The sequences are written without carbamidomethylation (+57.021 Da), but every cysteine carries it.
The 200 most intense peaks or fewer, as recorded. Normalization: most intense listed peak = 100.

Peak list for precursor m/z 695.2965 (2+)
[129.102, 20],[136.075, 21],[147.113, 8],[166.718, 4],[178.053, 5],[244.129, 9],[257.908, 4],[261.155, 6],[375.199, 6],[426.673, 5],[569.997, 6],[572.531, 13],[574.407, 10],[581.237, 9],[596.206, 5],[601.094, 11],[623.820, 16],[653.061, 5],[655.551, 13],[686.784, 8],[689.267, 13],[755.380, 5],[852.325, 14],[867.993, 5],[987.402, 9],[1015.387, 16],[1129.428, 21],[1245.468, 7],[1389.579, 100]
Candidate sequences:
#1 CERNEYYNNK	0.99
Share of listed intensity explained: 68%; Cleavages seen: 5 of 9; From protein: Tetratricopeptide repeat protein (SAMN05444388_109159, A0A1M5S7X6); Residues: 724-733; Species: Flavobacterium johnsoniae; Residues whose order the peaks leave open: C1-E5
Assignments:
m/z 129.102: y1-H2O+
m/z 136.075: Imm-Y
m/z 147.113: y1+
m/z 244.129: y2-NH3+
m/z 261.155: y2+
m/z 375.199: y3+
m/z 426.673: b6++
m/z 686.784: prec-NH3++
m/z 689.267: b5+
m/z 852.325: b6+
m/z 987.402: a7+
m/z 1015.387: b7+
m/z 1129.428: b8+
m/z 1389.579: prec+

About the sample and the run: The sample was obtained from Flavobacterium johnsoniae. Conditions of this sample: strain: CJ1827 (streptomycin-resistant derivative of ATCC 17061); material: cell lysate; medium: Casitone Yeast Extract (CYE); extract: anti-GFP co-immunoprecipitation after DSSO cross-linking. The sample was digested using trypsin. The instrument used was Q Exactive Plus. The peak lists were processed by MaxQuant, which moves fragments of known charge to their 1+ m/z.